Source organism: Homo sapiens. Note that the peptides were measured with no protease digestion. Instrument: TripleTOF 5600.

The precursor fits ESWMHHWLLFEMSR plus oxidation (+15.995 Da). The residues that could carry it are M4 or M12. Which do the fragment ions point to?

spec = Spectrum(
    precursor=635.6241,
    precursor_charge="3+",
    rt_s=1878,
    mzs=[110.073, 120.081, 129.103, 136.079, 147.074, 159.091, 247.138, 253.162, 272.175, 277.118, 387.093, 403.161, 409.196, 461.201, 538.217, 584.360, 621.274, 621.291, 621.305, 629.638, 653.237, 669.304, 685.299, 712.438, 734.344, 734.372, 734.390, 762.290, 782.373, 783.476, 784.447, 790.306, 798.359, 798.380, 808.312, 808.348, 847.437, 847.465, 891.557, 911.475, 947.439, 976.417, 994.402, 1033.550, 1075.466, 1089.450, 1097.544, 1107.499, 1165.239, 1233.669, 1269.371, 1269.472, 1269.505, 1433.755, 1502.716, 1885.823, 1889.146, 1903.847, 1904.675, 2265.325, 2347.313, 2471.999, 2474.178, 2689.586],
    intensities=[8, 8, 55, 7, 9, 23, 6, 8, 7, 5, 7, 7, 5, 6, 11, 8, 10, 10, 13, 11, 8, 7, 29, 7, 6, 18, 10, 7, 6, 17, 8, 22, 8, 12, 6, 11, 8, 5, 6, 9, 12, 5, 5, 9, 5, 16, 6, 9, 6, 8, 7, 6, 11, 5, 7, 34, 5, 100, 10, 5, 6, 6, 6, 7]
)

M12 bears the modification, and the peptide is ESWMHHWLLFEM(ox)SR. Ion evidence (y4 at 538.217, y5 at 685.299 and y6 at 798.380) fits M12, not M4.

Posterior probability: 0.99
Identified fragments:
ion	m/z
y3	409.20
y4	538.22
y5	685.30
y6	798.38
y7	911.48
y8	1097.54
y11	1502.72
b3	403.16
b6	808.31
b7	994.40
b8	1107.50
y5-CH4SO	621.31
y6-CH4SO	734.39
y7-CH4SO	847.47
y8-CH4SO	1033.55
b5-H2O	653.24
b6-H2O	790.31
b7-H2O	976.42
b8-H2O	1089.45
parent-H2O 3+	629.64
int HHW	461.20
imm(H)	110.07
imm(F)	120.08
imm(W)	159.09